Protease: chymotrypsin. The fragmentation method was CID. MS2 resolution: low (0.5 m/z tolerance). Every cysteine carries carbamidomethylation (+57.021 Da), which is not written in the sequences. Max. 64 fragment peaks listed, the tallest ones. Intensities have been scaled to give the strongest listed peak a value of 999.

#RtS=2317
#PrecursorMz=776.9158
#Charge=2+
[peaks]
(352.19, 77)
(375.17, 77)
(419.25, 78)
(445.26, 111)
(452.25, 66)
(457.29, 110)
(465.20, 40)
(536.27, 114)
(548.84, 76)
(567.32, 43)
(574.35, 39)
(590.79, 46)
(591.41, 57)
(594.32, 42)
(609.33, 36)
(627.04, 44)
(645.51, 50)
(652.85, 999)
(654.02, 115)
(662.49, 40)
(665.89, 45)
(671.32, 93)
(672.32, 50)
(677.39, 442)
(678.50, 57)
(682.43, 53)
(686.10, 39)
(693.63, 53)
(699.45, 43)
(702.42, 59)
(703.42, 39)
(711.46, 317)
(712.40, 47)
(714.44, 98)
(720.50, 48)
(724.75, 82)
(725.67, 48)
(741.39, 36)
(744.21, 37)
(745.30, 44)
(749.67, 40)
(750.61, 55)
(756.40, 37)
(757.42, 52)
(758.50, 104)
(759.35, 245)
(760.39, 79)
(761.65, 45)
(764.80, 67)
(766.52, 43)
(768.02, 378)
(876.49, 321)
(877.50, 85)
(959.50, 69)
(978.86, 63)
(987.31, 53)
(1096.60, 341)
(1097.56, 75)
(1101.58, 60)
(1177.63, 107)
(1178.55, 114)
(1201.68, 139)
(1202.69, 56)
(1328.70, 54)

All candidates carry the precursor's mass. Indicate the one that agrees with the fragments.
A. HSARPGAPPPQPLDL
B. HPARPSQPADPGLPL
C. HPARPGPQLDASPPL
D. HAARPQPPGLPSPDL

A, peptide HSARPGAPPPQPLDL. How many b and y ions match? 11 for A, 3 for B, 3 for C and 3 for D.

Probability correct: 0.99
Marked peaks: b4 452.25; y4 457.29; y5-H2O 567.32; b7 677.39; b7 13C 678.50; y6 682.43; b14++ 711.46; b8-H2O 756.40; b8-NH3 757.42; precursor-H2O++ 768.02; y8 876.49; y8 13C 877.50; b11 1096.60; b11 13C 1097.56; y11 1101.58; y13 1328.70